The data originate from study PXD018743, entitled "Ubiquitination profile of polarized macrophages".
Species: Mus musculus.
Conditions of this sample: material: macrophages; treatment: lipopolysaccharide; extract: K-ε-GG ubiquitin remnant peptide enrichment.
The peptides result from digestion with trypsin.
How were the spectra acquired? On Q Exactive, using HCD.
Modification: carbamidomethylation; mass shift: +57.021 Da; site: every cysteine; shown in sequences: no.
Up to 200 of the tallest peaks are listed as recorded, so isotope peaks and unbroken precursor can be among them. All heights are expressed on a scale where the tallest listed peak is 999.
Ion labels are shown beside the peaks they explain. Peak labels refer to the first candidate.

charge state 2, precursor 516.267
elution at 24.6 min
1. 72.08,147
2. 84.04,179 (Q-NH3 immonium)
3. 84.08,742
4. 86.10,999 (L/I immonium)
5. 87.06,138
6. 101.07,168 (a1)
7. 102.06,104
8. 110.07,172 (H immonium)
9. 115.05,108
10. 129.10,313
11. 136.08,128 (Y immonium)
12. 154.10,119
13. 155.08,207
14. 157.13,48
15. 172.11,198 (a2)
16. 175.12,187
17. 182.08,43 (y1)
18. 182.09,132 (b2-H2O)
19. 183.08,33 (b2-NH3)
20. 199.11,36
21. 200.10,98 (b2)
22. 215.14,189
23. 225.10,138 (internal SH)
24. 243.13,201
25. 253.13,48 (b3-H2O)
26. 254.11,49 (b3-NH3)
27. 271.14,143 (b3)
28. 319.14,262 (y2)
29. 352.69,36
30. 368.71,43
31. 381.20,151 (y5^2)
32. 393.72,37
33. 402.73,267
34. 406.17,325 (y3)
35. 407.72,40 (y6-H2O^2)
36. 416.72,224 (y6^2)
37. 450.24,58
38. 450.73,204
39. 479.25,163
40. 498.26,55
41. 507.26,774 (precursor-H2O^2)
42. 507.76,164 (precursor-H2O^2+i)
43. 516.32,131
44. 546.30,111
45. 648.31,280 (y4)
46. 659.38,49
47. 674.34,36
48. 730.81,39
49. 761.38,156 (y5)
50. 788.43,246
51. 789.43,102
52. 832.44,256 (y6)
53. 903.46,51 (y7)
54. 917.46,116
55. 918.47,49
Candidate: QAALK[GG]SHY
Confidence: almost certain
Modified residues: a diglycine remnant of ubiquitin on K5
Calculated mass: 1030.5196 Da
Taxon: Mus musculus
Termini: one end was not made by the enzyme